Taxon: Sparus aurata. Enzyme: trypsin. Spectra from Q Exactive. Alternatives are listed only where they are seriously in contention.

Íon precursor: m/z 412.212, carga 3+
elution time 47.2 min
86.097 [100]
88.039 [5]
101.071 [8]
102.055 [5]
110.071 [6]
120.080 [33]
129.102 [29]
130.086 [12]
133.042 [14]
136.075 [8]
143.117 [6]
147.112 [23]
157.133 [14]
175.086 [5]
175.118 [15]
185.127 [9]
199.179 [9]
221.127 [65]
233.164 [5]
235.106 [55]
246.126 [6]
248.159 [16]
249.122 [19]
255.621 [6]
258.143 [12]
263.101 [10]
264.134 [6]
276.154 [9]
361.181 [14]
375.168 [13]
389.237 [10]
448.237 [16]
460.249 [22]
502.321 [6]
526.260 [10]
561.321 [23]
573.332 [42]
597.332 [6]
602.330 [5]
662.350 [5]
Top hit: KMDPTC[Carbamidomethyl]IIEK - 0.99
PTMs: carbamidomethylation on C6
Chemical formula: C52H91N13O17S2
Monoisotopic mass: 1233.6097 Da
Cleavages seen: 6 of 9
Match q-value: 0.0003
From protein: Serine protease (A0A671UFL1)
Location: 297-306
Neutral mass: 1233.614 Da
Order taken from the database: K1-D3, P4-T5
Interpreted peaks: y1+ = 147.112; y2+ = 276.154; y3+ = 389.237; y4+ = 502.321; y5+ = 662.350; b3+ = 375.168; y1-H2O+ = 129.102; y1-NH3+ = 130.086; y2-H2O+ = 258.143; immonium L/I = 86.097; immonium D = 88.039; immonium E = 102.055; immonium C(cam) = 133.042